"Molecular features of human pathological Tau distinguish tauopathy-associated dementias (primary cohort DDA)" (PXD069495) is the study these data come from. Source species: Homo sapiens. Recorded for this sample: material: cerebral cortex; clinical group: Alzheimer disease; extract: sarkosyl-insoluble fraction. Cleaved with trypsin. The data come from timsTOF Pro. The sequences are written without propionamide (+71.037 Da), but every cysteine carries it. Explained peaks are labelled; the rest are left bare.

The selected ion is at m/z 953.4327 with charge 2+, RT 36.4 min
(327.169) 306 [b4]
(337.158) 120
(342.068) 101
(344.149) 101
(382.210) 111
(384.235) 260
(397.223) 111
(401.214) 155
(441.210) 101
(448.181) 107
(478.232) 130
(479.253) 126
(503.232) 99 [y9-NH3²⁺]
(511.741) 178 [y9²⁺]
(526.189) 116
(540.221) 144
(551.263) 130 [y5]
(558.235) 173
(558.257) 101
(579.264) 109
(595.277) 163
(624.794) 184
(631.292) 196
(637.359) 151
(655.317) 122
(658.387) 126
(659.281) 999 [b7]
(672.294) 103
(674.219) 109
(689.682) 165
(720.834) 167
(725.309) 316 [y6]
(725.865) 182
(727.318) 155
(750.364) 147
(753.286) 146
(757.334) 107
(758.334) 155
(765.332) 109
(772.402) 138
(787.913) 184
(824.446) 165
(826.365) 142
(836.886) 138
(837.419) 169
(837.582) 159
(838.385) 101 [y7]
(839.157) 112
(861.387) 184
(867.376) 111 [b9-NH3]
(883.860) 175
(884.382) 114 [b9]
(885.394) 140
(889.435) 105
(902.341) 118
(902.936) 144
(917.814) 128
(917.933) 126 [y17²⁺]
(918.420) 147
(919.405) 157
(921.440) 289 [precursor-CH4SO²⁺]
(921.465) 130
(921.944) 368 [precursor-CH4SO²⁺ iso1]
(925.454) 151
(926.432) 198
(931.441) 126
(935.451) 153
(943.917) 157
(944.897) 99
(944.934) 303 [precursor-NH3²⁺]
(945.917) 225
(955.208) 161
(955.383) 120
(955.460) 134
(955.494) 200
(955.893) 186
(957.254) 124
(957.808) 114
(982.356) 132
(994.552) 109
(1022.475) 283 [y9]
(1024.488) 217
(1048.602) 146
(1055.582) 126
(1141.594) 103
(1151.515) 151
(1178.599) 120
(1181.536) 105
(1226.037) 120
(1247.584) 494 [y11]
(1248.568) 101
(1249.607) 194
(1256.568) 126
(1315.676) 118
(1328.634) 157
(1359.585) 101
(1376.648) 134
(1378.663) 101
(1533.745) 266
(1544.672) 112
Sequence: APSAGM[Oxidation]QPQPSLCSSAMR 75%; or AP[Oxidation]SAGMQPQPSLCSSAMR 5%
Too few site-determining ions to place the modification firmly.